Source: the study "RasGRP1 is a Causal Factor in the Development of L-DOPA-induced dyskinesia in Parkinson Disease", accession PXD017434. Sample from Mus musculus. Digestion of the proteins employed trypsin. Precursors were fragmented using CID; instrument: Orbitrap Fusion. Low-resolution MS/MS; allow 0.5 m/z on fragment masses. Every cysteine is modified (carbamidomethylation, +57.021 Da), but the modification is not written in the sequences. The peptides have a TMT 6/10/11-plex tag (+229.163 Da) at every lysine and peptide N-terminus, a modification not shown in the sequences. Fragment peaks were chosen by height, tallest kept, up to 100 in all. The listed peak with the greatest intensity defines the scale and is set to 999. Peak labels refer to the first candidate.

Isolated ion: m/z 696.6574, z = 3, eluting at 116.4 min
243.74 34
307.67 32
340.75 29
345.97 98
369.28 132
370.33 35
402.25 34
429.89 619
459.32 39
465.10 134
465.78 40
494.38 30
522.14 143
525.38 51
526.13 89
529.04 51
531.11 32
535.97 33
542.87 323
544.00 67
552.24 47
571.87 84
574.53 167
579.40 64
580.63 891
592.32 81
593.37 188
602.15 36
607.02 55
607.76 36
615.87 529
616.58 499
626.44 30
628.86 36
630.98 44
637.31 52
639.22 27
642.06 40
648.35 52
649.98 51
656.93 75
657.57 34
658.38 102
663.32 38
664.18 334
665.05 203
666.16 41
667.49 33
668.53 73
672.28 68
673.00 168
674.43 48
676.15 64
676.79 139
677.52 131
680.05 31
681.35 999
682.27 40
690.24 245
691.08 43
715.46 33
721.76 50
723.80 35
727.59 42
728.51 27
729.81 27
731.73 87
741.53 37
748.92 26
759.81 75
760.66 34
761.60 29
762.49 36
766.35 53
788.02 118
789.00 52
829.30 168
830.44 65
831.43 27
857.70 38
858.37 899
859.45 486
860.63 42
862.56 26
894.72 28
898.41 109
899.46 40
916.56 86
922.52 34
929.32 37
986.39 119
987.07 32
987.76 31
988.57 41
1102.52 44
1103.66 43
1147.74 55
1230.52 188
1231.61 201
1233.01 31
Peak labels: y(3) +PPR at 369.28; y(5) +GS[+79.9663] at 593.37; y(6) +P at 690.24; y(8) +PA at 858.37; y(8)^2+ at 429.89; y(9) +A at 929.32; y(9)^2+ at 465.10; y(10) +G at 986.39; b(6) at 829.30; b(8) +SW at 1102.52; b(9)^2+ +G at 580.63; b(10) +A at 1230.52; b(10)^2+ at 615.87; y(6)-H3PO4 at 592.32; y(7)-H3PO4 at 663.32; b(7)-H2O at 898.41; precursor-H3PO4^3+ at 664.18; y(3) isotope at 370.33; y(6) isotope at 691.08; b(6) isotope at 830.44; y(8) isotope at 859.45; b(7)-H2O isotope at 899.46
What it could be:
1. GGPCVESWGAPAPGS[+79.9663]PPR - 0.99
Modifications: phosphorylation on S15 | Calculated monoisotopic mass: 2086.9499 Da | Explained intensity: 47% | Backbone bonds with an ion: 7 of 17 | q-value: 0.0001 | Protein's organism: Mus musculus | Neutral mass: 2086.950 Da | Order not shown by the fragments: G1-E6, S7-W8, P11-A12, G14-S15, P16-R18